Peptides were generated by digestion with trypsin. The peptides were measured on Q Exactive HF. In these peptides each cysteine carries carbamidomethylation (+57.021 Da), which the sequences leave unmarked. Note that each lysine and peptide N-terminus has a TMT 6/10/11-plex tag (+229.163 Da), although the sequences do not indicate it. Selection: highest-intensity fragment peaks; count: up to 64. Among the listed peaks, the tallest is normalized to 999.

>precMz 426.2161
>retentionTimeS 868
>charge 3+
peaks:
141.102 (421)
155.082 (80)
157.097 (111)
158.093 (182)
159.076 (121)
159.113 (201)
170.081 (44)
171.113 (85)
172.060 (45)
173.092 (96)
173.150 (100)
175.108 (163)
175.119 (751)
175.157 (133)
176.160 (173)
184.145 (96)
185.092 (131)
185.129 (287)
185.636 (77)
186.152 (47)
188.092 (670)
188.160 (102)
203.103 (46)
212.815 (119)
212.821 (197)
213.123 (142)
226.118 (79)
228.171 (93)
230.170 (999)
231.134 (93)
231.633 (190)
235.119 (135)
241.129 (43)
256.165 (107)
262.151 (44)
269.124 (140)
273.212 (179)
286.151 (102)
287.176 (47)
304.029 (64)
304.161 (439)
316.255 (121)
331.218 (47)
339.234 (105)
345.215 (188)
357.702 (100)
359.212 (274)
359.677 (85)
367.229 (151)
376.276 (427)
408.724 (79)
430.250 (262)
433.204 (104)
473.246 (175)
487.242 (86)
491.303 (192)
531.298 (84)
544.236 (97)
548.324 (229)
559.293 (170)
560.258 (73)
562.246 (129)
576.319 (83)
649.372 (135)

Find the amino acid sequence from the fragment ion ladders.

Precursor record: m/z 426.2161 | charge 3+ | neutral mass 1275.626 Da.

y-ion series, C-terminus onward, starting at 19.018 (water plus a proton):
y1 175.119: +156.101 = R
y2 304.161: +129.042 = E
y3 433.204: +129.043 = E
y4 562.246: +129.042 = E
MH+ exceeds the last y ion by 714.39, corresponding to unidentified residues

b ladder, starting at 1.007 for a proton, read from the N-terminus:
b1 359.212: +358.205 = E with the terminal +229.16
b2 430.250: +71.038 = A
b3 559.293: +129.043 = E

From b 559.293, y 562.246 and the neutral mass: 156.10 = R

Assigned peptide EAEREEER, theoretical mass 1275.626 Da.

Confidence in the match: high
Fragment assignments:
| m/z | ion |
|---|---|
| 158.093 | y1-NH3 |
| 175.119 | y1 |
| 230.170 | tag ion |
| 286.151 | y2-H2O |
| 304.161 | y2 |
| 331.218 | a1 |
| 359.212 | b1 |
| 359.677 | y5 2+ |
| 430.250 | b2 |
| 433.204 | y3 |
| 487.242 | b6 2+ |
| 531.298 | a3 |
| 544.236 | y4-H2O |
| 559.293 | b3 |
| 562.246 | y4 |